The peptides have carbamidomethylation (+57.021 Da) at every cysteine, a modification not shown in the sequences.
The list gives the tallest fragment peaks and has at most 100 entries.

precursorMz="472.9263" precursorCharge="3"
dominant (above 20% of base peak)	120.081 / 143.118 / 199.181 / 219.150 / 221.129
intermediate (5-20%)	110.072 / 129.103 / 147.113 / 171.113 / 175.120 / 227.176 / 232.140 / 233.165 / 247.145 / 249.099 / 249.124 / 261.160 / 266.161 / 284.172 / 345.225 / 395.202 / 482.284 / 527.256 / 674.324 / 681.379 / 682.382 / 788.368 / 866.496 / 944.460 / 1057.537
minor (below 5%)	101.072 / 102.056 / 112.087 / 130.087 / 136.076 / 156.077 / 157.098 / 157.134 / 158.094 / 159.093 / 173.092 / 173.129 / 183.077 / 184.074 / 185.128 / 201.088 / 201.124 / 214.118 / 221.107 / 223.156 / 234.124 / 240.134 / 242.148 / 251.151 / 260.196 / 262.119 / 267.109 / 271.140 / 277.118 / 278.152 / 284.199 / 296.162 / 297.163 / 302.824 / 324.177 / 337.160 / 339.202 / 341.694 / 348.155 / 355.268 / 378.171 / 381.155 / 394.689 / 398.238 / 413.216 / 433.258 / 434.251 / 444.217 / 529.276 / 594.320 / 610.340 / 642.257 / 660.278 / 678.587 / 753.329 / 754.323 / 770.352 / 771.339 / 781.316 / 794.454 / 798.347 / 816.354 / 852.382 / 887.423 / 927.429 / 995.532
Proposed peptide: VFILGVNFNEHK (confident, 99%)
Calculated monoisotopic mass: 1415.7561 Da; Mass error: +0.7 ppm; Explained intensity: 70%; Cleavages seen: 10 of 11; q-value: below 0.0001; Source protein: Small ribosomal subunit protein uS13m (sws2, Q7S2C2); Location: 2-13; Taxon: Neurospora crassa; Measured neutral mass: 1415.757 Da
Ion assignments: y1 = 147.11; y2 = 284.17; y3 = 413.22; y4 = 527.26; y5 = 674.32; y6 = 788.37; y6++ = 394.69; y7 = 887.42; y7++ = 444.22; y8 = 944.46; y9 = 1057.54; y9++ = 529.28; b2 = 247.15; y1-H2O = 129.10; y1-NH3 = 130.09; y2-H2O = 266.16; y3-H2O = 395.20; y6-H2O = 770.35; y6-NH3 = 771.34; y8-NH3 = 927.43; a2 = 219.15; LG-CO internal = 143.12; GV internal = 157.10; LG internal = 171.11; IL-CO internal = 199.18; VN internal = 214.12; IL internal = 227.18; FI-CO internal = 233.17; NF-CO internal = 234.12; EH-H2O internal = 249.10; FI internal = 261.16; NF internal = 262.12; EH internal = 267.11; GVN internal = 271.14; ILG internal = 284.20; NEH internal = 381.16; immonium E = 102.06; immonium H = 110.07; immonium F = 120.08

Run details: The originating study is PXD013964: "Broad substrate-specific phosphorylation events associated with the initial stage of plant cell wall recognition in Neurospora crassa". The sample under study is from Neurospora crassa. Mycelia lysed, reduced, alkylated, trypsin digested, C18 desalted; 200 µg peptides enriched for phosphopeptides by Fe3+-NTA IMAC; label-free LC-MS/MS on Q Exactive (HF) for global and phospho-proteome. The sample: strain: FGSC 2489; genotype: wild type; medium: Vogel's salts, pre-grown on 2% sucrose; treatment: D-xylose; dose: 2 mM; time: 2 minute. Peptides were generated by digestion with trypsin.